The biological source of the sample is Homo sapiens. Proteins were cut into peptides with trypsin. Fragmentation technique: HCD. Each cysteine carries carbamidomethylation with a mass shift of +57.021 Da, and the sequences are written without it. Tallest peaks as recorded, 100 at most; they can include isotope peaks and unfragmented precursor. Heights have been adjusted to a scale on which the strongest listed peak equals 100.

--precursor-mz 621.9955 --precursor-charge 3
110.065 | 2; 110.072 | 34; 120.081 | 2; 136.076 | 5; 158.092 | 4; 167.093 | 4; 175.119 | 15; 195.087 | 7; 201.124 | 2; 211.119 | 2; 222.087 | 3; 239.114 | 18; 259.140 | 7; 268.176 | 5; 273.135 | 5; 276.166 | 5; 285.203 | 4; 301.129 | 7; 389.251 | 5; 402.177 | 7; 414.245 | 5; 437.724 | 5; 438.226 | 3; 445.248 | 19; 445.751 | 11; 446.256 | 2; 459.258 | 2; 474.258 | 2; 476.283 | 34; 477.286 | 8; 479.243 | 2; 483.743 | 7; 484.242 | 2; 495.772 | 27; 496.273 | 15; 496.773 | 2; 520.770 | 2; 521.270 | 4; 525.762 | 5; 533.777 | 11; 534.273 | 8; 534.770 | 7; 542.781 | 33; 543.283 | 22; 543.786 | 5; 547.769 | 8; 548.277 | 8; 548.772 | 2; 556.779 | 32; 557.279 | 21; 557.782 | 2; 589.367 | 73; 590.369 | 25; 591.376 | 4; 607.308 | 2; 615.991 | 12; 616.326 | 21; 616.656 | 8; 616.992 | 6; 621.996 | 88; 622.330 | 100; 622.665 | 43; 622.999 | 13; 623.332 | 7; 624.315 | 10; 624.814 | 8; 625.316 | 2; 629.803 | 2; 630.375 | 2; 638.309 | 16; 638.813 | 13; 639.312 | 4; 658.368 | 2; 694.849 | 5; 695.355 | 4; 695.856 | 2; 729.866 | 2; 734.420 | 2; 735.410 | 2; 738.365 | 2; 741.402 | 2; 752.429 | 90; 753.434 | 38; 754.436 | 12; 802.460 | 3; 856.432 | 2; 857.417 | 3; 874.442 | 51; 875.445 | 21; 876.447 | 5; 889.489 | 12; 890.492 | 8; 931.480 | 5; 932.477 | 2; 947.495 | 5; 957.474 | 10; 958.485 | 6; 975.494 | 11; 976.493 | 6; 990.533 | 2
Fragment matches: y1 +R = 175.12, y2 +T = 276.17, y3 +L = 389.25, y4 +S = 476.28, y5 +L = 589.37, y6 +Y = 752.43, y7 +H = 889.49, y7++ = 445.25, y8 +T = 990.53, y8++ = 495.77, b2 +KR = 285.20, b3 +E = 414.25, b5 +PF = 658.37, b7 +TD = 874.44, b7++ = 437.72, b8 +T = 975.49, b9++ +H = 556.78, b10++ +Y = 638.31, b11++ +L = 694.85, b12++ +S = 738.37, y1-NH3 = 158.09, y2-NH3 = 259.14, y4-NH3 = 459.26, y6-H2O = 734.42, y6-NH3 = 735.41, b2-NH3 = 268.18, b6-H2O = 741.40, b7-H2O = 856.43, b7-NH3 = 857.42, b8-H2O = 957.47, b8-H2O++ = 479.24, b9-H2O++ = 547.77, a5 = 630.38, a8 = 947.50, p-H2O+++ = 615.99, p-NH3+++ = 616.33, p+++ = 622.00, internal LS = 201.12, internal TH-CO = 211.12, internal TH = 239.11, internal HY-CO = 273.14, internal HY = 301.13, internal THY = 402.18, H immonium = 110.07, F immonium = 120.08, Y immonium = 136.08, b7++ M+1 = 438.23, y7++ M+1 = 445.75, y7++ M+2 = 446.26, y4 M+1 = 477.29, y8++ M+1 = 496.27, y8++ M+2 = 496.77, b9++ M+1 = 557.28, b9++ M+2 = 557.78, y5 M+1 = 590.37, y5 M+2 = 591.38, p-NH3+++ M+1 = 616.66, p-NH3+++ M+2 = 616.99, p+++ M+1 = 622.33, p+++ M+2 = 622.67, p+++ M+3 = 623.00, b10++ M+1 = 638.81, b10++ M+2 = 639.31, b11++ M+1 = 695.36, b11++ M+2 = 695.86, y6 M+1 = 753.43, y6 M+2 = 754.44, b7 M+1 = 875.45, b7 M+2 = 876.45, y7 M+1 = 890.49, b8-H2O M+1 = 958.49, b8 M+1 = 976.49
Peptide: KREPFTDTHYLSLTR
Conf.: 99%
Formula: C83H130N24O25; Share of listed intensity explained: 86%; Observed mass: 1862.965 Da; Order not fixed by the main ion series: K1-R2, P4-F5, T6-D7